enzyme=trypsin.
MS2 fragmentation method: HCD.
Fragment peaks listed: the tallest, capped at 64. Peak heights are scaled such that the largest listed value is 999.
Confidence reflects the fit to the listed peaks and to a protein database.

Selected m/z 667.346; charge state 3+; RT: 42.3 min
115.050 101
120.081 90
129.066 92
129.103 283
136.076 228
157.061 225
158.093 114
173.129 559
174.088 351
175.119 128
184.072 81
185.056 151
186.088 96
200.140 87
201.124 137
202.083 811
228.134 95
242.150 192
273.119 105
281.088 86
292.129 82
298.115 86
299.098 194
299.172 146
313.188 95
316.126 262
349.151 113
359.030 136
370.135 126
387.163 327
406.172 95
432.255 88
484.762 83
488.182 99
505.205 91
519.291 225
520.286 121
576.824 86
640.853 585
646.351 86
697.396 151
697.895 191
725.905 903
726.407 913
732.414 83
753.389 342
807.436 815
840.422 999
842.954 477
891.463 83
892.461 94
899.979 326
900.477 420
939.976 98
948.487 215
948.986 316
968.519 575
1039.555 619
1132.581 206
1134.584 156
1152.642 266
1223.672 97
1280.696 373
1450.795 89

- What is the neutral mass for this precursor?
  The m/z less the proton mass (1.00728), all multiplied by 3, is 1999.016 Da.

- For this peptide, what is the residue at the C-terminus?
  R = arginine.

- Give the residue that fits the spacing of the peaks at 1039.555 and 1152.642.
  Gap 113.087: leucine or isoleucine (L/I), residue mass 113.084.

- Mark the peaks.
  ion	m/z
y1 +R	175.119
y4 +GIS	432.255
y5 +S	519.291
y7 +SF	753.389
y8 +S	840.422
y9 +K	968.519
y9²⁺	484.762
y10 +A	1039.555
y10²⁺	520.286
y11 +L	1152.642
y11²⁺	576.824
y12 +A	1223.672
y13 +G	1280.696
y13²⁺	640.853
y14²⁺ +I	697.396
y15 +G	1450.795
y15²⁺	725.905
y16²⁺ +Y	807.436
y17²⁺ +A	842.954
y18²⁺ +N	899.979
b2 +NS	202.083
b3 +N	316.126
b4 +A	387.163
y1-NH3	158.093
y18-NH3²⁺	891.463
b2-H2O	184.072
b2-NH3	185.056
b3-H2O	298.115
b3-NH3	299.098
b4-NH3	370.135
a2	174.088
GA internal	129.066
IS-CO internal	173.129
NA internal	186.088
AK internal	200.140
IS internal	201.124
GIG internal	228.134
IGA internal	242.150
SNA internal	273.119
AYG internal	292.129
GIGA internal	299.172
GALA internal	313.188
NAY internal	349.151
NAYG internal	406.172
imm F	120.081
imm Y	136.076
y14²⁺ iso1	697.895
y15²⁺ iso1	726.407
y18²⁺ iso1	900.477

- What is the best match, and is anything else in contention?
  1) NSNAYGIGALAKSSFSGISR | high, 99%

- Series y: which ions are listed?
  y1, y4, y5, y7, y8, y9, y10, y11, y12, y13, y14, y15, y16, y17 and y18.